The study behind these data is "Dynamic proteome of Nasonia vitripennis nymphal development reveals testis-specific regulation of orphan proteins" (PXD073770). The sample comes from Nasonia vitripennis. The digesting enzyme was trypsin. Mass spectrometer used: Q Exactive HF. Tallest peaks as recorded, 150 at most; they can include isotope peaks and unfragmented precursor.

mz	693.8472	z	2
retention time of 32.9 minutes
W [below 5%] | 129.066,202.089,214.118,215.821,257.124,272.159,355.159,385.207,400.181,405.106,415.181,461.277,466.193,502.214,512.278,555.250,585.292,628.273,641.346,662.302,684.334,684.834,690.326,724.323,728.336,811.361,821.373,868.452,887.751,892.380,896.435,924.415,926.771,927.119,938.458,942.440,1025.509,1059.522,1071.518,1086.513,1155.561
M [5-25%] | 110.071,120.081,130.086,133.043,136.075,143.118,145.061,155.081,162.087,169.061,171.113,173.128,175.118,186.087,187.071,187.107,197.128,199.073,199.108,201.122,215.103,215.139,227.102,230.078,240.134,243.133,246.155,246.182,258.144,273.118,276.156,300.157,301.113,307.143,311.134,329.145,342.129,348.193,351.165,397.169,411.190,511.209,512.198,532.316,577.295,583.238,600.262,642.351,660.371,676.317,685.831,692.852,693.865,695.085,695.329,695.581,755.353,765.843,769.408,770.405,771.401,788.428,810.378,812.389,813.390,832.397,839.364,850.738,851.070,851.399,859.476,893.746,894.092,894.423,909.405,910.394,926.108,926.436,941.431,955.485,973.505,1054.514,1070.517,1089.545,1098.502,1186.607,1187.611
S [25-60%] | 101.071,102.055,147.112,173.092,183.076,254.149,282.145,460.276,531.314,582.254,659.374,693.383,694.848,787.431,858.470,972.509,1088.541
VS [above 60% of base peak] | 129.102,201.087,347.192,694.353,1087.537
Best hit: IGEDEKVPGEWK
P(correct): 90%
Could also be: none
Molecular formula: C62H95N15O21; Monoisotopic mass: 1385.6827 Da; Explained intensity: 22%; Backbone bonds with an ion: 6 of 11; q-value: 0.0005; Precursor neutral mass: 1385.680 Da
Peak annotations: {"102.06": "imm E", "129.10": "y1-H2O", "130.09": "y1-NH3", "143.12": "a2", "147.11": "y1", "171.11": "b2", "272.16": "a3", "282.15": "b3-H2O", "300.16": "b3", "397.17": "b4-H2O", "415.18": "b4", "684.83": "precursor-H2O++", "851.40": "b8-NH3", "868.45": "b8", "955.49": "y8-NH3", "972.51": "y8", "973.51": "y8 13C", "1054.51": "b10", "1070.52": "y9-NH3", "1071.52": "y9-NH3 13C", "1087.54": "y9", "1088.54": "y9 13C", "1089.55": "y9 13C2"}